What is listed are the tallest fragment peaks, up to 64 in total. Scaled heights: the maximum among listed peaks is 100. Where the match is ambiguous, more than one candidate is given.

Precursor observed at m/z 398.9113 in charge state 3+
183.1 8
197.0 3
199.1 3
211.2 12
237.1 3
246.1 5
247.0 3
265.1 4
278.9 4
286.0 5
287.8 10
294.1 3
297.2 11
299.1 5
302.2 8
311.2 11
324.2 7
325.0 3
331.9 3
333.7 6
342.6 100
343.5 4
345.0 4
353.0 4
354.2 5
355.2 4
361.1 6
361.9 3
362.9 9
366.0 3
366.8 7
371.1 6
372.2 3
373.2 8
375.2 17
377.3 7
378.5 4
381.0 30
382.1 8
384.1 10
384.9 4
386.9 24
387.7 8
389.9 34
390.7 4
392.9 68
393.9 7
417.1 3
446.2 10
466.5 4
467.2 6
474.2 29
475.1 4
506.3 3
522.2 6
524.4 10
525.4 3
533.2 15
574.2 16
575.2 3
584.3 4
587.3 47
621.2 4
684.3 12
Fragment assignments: b4++ 211.2, y2+ 246.1, y5++ 287.8, b6-H2O++ 302.2, b6++ 311.2, b7++ 375.2, y7++ 387.7, parent-H2O+++ 392.9, y4+ 446.2, b5+ 522.2, y5+ 574.2, y5+ isotope 575.2, b6+ 621.2
Top hit: IHVATVQSLVK 90%
Intensity explained: 26%
Protein: Type I restriction enzyme EcoKI endonuclease subunit (hsdR, P08956)
Protein positions: 544-554
Species: Escherichia coli
Observed mass: 1193.712 Da
Residues whose order the peaks leave open: I1-A4, S8-L9, V10-K11

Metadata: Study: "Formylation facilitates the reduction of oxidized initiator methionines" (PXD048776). Sample from Escherichia coli. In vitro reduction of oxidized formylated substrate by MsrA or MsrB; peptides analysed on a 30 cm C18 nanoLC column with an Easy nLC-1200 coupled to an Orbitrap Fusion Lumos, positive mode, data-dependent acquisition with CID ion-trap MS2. Recorded for this sample: method: C18 nanoLC, Orbitrap Fusion Lumos, positive mode, DDA CID. The proteins were cleaved with trypsin. Fragmentation method: CID. Low-resolution MS/MS; allow 0.5 m/z on fragment masses.